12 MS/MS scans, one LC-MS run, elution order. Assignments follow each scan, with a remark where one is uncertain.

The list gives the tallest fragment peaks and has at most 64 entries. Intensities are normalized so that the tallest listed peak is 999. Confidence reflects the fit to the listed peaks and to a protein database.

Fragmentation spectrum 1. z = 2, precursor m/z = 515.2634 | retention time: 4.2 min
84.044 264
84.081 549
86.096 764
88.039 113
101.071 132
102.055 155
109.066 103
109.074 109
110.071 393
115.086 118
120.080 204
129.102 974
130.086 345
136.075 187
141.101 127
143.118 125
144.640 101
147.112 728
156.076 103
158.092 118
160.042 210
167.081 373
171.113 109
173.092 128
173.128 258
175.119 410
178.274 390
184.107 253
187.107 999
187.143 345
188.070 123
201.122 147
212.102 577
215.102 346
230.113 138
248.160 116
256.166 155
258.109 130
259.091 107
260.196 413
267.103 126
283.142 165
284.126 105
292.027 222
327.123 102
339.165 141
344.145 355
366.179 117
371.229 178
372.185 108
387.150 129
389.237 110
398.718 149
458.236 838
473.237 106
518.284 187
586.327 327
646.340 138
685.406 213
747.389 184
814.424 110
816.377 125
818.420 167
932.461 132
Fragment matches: {"immonium E-18": 84.04, "immonium K-17": 84.08, "immonium L/I": 86.10, "immonium Q": 101.07, "immonium E": 102.06, "y1-18": 129.10, "y1-17": 130.09, "y1": 147.11, "a2": 184.11, "b2": 212.10, "y2": 260.20, "b3": 283.14, "b4-18": 366.18, "y3-18": 371.23, "internal QEE": 387.15, "y3": 389.24, "y4": 518.28, "y5": 646.34, "y6": 747.39, "y7": 818.42, "y8": 932.46}
Hits:
* PNATQEELK (confidence 0.99)

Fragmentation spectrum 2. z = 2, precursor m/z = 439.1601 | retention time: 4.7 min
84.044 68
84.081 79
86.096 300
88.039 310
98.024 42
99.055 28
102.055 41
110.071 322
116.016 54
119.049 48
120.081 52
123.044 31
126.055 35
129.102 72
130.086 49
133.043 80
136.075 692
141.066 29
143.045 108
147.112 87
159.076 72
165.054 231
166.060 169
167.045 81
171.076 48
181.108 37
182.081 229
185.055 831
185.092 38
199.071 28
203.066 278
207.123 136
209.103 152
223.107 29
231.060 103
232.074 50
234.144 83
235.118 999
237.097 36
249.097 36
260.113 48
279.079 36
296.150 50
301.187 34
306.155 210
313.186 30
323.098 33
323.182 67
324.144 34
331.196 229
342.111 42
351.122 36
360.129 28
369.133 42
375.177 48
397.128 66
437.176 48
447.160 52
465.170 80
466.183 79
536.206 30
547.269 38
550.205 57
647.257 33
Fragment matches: {"a1": 88.04, "immonium H": 110.07, "immonium C(cam)": 133.04, "immonium Y": 136.08, "y1": 182.08, "a2": 203.07, "b2": 231.06, "internal PHA": 306.16, "y2": 342.11, "internal HAC(cam)": 369.13, "a4": 437.18, "b4-18": 447.16, "b4": 465.17, "internal PHAC(cam)": 466.18, "b5": 536.21, "y4": 550.21, "y5": 647.26}
Hits:
* DDPHAC(cam)Y (confidence 0.60)

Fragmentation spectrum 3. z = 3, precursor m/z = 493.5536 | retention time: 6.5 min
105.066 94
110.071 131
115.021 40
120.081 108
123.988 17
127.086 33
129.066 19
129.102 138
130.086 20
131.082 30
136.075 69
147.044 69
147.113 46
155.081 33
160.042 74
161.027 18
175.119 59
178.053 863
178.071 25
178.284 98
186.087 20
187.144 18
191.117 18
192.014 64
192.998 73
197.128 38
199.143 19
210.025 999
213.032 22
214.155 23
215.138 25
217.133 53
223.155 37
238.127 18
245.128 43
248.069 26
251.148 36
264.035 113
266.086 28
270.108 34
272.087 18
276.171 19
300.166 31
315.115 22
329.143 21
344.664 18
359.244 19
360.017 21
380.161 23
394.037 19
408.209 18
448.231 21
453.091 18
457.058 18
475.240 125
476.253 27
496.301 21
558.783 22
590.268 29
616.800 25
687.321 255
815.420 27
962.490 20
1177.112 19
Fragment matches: {"immonium H": 110.07, "immonium F": 120.08, "immonium Y": 136.08, "y1": 175.12, "y3^2+": 238.13, "b2": 248.07, "y6^2+": 408.21, "y3": 475.24, "y9^2+": 558.78, "y4": 590.27, "y5": 687.32, "y6": 815.42, "y7": 962.49}
Hits:
* SC(cam)DGPFKPDHYR (confidence 0.99)

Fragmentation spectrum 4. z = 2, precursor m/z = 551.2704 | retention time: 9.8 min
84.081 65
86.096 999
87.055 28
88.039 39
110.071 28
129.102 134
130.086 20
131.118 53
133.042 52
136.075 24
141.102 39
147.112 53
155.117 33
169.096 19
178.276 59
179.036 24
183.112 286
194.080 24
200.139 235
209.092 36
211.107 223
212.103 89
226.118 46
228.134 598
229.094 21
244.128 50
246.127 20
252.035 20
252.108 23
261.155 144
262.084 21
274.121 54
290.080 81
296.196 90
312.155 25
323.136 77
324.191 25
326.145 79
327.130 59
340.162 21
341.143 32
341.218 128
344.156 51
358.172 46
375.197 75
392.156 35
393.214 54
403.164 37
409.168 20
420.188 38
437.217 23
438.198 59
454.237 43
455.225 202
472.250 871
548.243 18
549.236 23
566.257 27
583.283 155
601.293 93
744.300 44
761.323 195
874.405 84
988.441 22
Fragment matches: {"immonium K-17": 84.08, "immonium L/I": 86.10, "immonium N": 87.06, "y1-18": 129.10, "y1-17": 130.09, "immonium C(cam)": 133.04, "y1": 147.11, "a2": 200.14, "b2-17": 211.11, "internal PN": 212.10, "b2": 228.13, "internal NN": 229.09, "y2-17": 244.13, "internal LC(cam)-28": 246.13, "y2": 261.16, "internal C(cam)E-28": 262.08, "internal LC(cam)": 274.12, "internal C(cam)E": 290.08, "internal EPN-18": 323.14, "b3-17": 324.19, "internal PNN": 326.15, "internal EPN": 341.14, "b3": 341.22, "y3-17": 358.17, "y3": 375.20, "internal LC(cam)E": 403.16, "y4-18": 454.24, "y4-17": 455.23, "y4": 472.25, "y5-18": 583.28, "y5": 601.29, "y6-17": 744.30, "y6": 761.32, "y7": 874.41, "y8": 988.44}
Hits:
* LNLC(cam)EPNNK (confidence 0.99)

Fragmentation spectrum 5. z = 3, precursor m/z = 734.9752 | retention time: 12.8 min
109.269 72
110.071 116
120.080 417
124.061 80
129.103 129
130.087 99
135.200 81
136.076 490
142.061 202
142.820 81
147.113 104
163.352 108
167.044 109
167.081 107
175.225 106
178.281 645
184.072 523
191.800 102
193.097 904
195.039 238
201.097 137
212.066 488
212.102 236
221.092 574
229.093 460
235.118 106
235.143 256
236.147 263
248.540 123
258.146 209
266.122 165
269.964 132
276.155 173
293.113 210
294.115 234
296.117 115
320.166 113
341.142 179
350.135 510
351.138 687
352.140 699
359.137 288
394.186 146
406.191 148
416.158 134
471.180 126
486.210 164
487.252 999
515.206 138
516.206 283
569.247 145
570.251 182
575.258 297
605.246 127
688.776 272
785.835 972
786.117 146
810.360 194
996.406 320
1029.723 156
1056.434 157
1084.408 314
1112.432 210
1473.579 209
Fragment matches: {"immonium H": 110.07, "immonium F": 120.08, "y1-18": 129.10, "y1-17": 130.09, "immonium Y": 136.08, "y1": 147.11, "a2": 201.10, "b2-17": 212.07, "b2": 229.09, "y2-18": 258.15, "y2": 276.16, "b3-17": 359.14, "b4-17": 416.16, "b5-18": 486.21, "y4": 487.25, "internal PPHQN(deam)": 575.26, "y11^2+": 688.78, "y13^2+": 785.84, "y8": 996.41}
Hits:
* NNFGAEPPHQN(deam)GEC(cam)YPNEK (confidence 0.98)

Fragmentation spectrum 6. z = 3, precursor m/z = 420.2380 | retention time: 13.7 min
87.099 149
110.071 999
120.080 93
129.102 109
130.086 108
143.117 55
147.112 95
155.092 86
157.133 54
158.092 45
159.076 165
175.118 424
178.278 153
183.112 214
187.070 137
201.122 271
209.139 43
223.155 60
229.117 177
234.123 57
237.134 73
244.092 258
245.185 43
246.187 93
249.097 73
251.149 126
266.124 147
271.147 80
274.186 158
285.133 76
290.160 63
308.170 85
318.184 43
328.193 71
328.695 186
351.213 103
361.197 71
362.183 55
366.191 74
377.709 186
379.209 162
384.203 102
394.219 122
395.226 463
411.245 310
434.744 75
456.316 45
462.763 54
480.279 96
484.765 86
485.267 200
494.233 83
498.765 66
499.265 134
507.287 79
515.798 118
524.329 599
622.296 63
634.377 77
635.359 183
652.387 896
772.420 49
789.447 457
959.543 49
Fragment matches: {"immonium H": 110.07, "y1-17": 158.09, "internal DA-28": 159.08, "y1": 175.12, "internal DA": 187.07, "a2": 201.12, "internal HV-28": 209.14, "internal LH-28": 223.16, "b2": 229.12, "internal HV": 237.13, "internal DAG": 244.09, "internal LH": 251.15, "internal HQ": 266.12, "y2": 274.19, "internal GLH": 308.17, "y5-17^2+": 318.18, "internal LHQ": 379.21, "y3-17": 394.22, "y6^2+": 395.23, "y3": 411.25, "y8^2+": 480.28, "y9-17^2+": 507.29, "y9^2+": 515.80, "y4": 524.33, "y5-17": 635.36, "y5": 652.39, "y6-17": 772.42, "y6": 789.45, "y8": 959.54}
Hits:
* LDAGLHQLHVR (confidence 0.99)

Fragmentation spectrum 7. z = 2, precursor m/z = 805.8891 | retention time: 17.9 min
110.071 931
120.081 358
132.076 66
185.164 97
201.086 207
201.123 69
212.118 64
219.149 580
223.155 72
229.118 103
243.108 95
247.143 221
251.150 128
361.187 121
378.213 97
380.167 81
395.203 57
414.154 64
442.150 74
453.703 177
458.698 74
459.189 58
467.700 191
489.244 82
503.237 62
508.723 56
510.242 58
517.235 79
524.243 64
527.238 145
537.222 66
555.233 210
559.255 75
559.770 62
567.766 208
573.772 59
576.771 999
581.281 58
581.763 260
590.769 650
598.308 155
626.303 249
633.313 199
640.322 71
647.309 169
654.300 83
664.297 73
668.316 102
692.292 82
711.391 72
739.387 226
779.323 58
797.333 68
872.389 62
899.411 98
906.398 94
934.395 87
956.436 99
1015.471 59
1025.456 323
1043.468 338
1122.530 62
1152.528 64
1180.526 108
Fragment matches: no ion series assigned
Hits: no reliable match

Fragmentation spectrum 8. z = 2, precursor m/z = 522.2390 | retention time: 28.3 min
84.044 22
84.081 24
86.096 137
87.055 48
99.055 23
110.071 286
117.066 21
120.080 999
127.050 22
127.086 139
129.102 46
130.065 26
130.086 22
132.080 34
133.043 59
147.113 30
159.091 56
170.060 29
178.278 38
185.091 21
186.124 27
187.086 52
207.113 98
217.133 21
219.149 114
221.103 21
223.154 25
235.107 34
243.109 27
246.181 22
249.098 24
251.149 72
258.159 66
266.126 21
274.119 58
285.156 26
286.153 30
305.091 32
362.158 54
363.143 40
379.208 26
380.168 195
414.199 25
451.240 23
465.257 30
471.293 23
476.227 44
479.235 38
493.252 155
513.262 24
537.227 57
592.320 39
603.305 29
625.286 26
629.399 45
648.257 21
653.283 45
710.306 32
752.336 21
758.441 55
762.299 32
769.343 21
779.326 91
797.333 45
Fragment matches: {"immonium L/I": 86.10, "immonium N": 87.06, "immonium H": 110.07, "immonium C(cam)": 133.04, "b2": 274.12, "y3-18": 362.16, "y3": 380.17, "y4": 493.25, "y6-18": 752.34}
Hits:
* LC(cam)NYLSHH (confidence 0.25)

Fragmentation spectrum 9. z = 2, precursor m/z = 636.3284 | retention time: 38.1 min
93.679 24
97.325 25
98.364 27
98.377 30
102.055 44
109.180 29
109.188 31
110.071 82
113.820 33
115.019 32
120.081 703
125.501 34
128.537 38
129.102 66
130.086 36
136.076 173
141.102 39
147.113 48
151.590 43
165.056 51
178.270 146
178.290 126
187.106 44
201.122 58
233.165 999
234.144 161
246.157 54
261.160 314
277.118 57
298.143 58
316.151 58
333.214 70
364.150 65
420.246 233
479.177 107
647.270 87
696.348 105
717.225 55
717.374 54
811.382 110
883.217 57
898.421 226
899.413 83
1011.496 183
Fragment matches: {"immonium E": 102.06, "immonium F": 120.08, "y1-18": 129.10, "y1-17": 130.09, "y1": 147.11, "internal SV": 187.11, "internal IS": 201.12, "a2": 233.17, "y2": 234.14, "b2": 261.16, "internal FE": 277.12, "internal ISD-18": 298.14, "internal ISD": 316.15, "y3": 333.21, "internal FES": 364.15, "y4": 420.25, "internal SDFE": 479.18, "y6": 696.35, "y7": 811.38, "y8": 898.42, "y9": 1011.50}
Hits:
* FIISDFESVSK (confidence 0.99)

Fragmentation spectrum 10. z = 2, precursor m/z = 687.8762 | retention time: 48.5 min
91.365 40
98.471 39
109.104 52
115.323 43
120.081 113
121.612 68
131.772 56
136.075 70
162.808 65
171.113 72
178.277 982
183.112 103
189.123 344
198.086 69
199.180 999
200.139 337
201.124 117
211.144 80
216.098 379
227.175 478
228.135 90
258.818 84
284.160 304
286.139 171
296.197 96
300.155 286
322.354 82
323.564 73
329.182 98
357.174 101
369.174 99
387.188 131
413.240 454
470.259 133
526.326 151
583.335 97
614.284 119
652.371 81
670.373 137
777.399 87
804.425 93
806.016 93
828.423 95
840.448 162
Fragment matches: {"y2-18": 171.11, "internal SI-18": 183.11, "y2": 189.12, "internal TN-18": 198.09, "a2": 199.18, "internal NL-28": 200.14, "internal SI": 201.12, "internal TN": 216.10, "b2": 227.18, "internal NL": 228.14, "y3-17": 286.14, "internal IAD": 300.16, "internal ITN": 329.18, "internal ADLG": 357.17, "y4-17": 387.19, "b4": 413.24, "b5": 526.33, "b6": 583.34, "b7-18": 652.37, "b7": 670.37, "b9-18": 840.45}
Hits:
* LIADLGSTSITNLG (confidence 0.90)

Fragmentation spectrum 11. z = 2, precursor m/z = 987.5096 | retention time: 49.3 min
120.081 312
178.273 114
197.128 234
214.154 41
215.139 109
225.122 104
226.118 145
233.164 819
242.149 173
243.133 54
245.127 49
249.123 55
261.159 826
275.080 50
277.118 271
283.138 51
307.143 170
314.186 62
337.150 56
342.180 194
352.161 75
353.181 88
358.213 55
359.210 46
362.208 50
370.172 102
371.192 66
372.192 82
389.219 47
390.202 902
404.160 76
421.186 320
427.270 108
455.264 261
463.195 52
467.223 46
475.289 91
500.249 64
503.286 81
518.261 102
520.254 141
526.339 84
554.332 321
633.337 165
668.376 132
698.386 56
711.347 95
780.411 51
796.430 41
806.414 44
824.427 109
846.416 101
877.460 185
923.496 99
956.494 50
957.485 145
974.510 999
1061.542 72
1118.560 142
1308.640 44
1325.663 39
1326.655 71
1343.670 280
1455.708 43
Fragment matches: {"immonium F": 120.08, "internal IQ-28": 214.15, "internal EI-28": 215.14, "internal EI-18": 225.12, "internal QP": 226.12, "a2": 233.16, "internal IQ": 242.15, "internal EI": 243.13, "internal PF": 245.13, "internal FE-28": 249.12, "b2": 261.16, "internal NC(cam)": 275.08, "internal FE": 277.12, "internal PQG": 283.14, "y2": 307.14, "internal PPF": 342.18, "internal EIQ-18": 353.18, "internal PFL": 358.21, "a3": 362.21, "internal PQGS": 370.17, "internal EIQ": 371.19, "b3-18": 372.19, "b3": 390.20, "y3-17": 404.16, "y3": 421.19, "internal PPFL": 455.26, "internal PQGSP": 467.22, "a4": 475.29, "b4": 503.29, "internal FEIQ": 518.26, "y4": 520.25, "internal PPFLV": 554.33, "y5": 633.34, "internal PPFLVN": 668.38, "y6": 780.41, "y7": 877.46, "y8-17": 957.49, "y8": 974.51, "y9": 1061.54, "y10": 1118.56, "y12-18": 1325.66, "y12-17": 1326.66, "y12": 1343.67}
Hits:
* LFEIQPQGSPPFLVNC(cam)K (confidence 0.99)

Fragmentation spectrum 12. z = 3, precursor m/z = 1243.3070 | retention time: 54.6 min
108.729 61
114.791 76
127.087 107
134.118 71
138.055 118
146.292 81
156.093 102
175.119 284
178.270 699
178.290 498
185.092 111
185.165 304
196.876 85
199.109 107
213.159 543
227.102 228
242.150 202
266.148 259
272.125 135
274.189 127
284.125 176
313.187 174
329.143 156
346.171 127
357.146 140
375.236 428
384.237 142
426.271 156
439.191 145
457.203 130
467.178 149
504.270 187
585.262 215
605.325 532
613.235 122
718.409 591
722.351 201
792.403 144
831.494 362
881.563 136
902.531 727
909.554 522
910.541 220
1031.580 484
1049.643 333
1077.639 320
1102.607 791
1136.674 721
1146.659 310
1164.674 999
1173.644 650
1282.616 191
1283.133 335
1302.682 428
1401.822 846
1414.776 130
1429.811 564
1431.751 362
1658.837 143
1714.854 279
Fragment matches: {"y1": 175.12, "internal SP": 185.09, "a2": 185.17, "internal PE-28": 199.11, "b2": 213.16, "internal PE": 227.10, "internal LQ": 242.15, "internal PPA": 266.15, "internal EAA": 272.13, "y2": 274.19, "internal GPE": 284.13, "internal LQA": 313.19, "internal PSGS": 329.14, "y3": 375.24, "internal LLQA": 426.27, "internal PSGSQ": 457.20, "y4": 504.27, "internal PSGSQQ": 585.26, "y5": 605.33, "y6": 718.41, "y7": 831.49, "y8": 902.53, "b8": 909.55, "y9": 1031.58, "a10": 1049.64, "b10": 1077.64, "y10": 1102.61, "a11": 1136.67, "b11-18": 1146.66, "b11": 1164.67, "y11": 1173.64, "y25^2+": 1282.62, "y12": 1302.68, "a14": 1401.82, "b14": 1429.81, "y13": 1431.75, "y16": 1714.85}
Hits:
* VLLQALDRPASPPAPSGSQQGPEEEAAEALLTETVR (confidence 0.99)

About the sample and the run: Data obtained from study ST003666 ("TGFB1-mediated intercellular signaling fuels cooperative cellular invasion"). The sample was sourced from Homo sapiens. The sample was digested using trypsin. Fragmentation: HCD; instrument: Thermo Orbitrap Fusion Lumos Tribrid.